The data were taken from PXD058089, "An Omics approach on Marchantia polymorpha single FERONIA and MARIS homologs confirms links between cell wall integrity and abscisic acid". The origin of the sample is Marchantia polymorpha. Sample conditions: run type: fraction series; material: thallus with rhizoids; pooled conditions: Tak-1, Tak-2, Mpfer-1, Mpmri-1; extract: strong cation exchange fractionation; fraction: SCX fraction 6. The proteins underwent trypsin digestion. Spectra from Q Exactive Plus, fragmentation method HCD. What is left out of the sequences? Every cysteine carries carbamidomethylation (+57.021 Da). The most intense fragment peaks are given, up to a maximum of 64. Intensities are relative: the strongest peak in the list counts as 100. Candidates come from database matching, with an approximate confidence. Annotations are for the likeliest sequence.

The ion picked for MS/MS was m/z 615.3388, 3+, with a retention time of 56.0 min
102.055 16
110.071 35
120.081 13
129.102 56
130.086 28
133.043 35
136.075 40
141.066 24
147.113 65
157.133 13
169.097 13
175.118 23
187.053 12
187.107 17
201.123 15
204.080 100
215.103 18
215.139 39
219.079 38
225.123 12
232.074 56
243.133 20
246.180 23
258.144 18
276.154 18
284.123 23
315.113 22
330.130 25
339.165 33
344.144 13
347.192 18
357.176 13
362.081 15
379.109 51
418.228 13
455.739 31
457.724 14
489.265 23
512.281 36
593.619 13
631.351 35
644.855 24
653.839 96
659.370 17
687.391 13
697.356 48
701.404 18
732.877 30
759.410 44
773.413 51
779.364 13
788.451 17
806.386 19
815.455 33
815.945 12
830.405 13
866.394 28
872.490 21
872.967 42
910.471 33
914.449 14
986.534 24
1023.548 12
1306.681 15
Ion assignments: 102.055 -> imm(E); 129.102 -> y1-H2O; 130.086 -> y1-NH3; 147.113 -> y1; 187.107 -> a2; 215.103 -> b2; 246.180 -> y2; 330.130 -> b3; 344.144 -> DDL internal; 455.739 -> b8-NH3++; 644.855 -> y11++; 687.391 -> y6; 701.404 -> y12++; 788.451 -> y7; 815.455 -> y14++; 872.967 -> y15++; 910.471 -> b8-NH3
Ranking:
#1 VDDLIKDKETAQLEVK (99%)
Modifications: none; Chemical formula: C80H138N20O29; Matched intensity: 27%; Protein's organism: Marchantia polymorpha; Residues whose order the peaks leave open: K6-E9, A11-E14
Further peaks fit a co-eluting peptide: CAM(ox)ASPADIHNAVAAAEK (3+, m/z 614.95): 232.074 -> b2; 276.154 -> y2; 347.192 -> y3; 379.109 -> b3; 418.228 -> y4; 489.265 -> y5; 659.370 -> y7; 773.413 -> y8; 1306.681 -> y13